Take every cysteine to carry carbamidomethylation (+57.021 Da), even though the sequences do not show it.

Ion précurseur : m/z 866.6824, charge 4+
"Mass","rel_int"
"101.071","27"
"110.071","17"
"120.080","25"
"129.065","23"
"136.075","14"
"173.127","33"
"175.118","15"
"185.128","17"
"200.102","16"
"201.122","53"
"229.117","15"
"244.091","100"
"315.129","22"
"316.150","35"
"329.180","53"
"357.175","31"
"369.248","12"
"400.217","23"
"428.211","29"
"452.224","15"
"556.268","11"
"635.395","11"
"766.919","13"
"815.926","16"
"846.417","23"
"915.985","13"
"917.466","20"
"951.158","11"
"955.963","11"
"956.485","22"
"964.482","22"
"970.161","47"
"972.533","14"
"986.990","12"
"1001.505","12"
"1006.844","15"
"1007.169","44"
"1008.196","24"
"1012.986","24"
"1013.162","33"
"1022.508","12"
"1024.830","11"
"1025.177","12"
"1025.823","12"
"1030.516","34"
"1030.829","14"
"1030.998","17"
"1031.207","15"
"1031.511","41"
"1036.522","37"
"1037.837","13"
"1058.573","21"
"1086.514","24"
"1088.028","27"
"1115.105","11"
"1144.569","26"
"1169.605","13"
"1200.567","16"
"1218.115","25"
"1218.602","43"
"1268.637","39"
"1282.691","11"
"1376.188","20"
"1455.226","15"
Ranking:
  GADIAQGTTLTFLDSHCEVNRDWLQPLLHR [99%]
Monoisotopic mass: 3462.7103 Da
Taxon: Homo sapiens
Measured neutral mass: 3462.700 Da
Residues whose order the peaks leave open: G1-A2, T9-L10, H16-Q25, P26-H29
Explained peaks: a2 = 101.071, H immonium = 110.071, F immonium = 120.080, b2 = 129.065, y1 = 175.118, b3 = 244.091, LDS internal = 316.150, a4 = 329.180, b4 = 357.175, a5 = 400.217, b5 = 428.211, b6 = 556.268, y5 = 635.395, y22^3 = 917.466, y23^3 = 951.158, y24^3 = 970.161, y15^2 = 986.990, y16^2 = 1030.516, y26^3 = 1036.522, y17^2 = 1088.028, y18^2 = 1144.569, y19^2 = 1218.115, y20^2 = 1268.637

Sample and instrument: Organism of origin: Homo sapiens. Sample conditions: extract: whole proteome; method: triplex SILAC (light/medium/heavy), basic reversed-phase fractionation, Q Exactive; silac mix: light lenalidomide 1 uM, medium lenalidomide 10 uM, heavy DMSO; fraction: 23. The peptides result from digestion with trypsin. The experiment used HCD for fragmentation.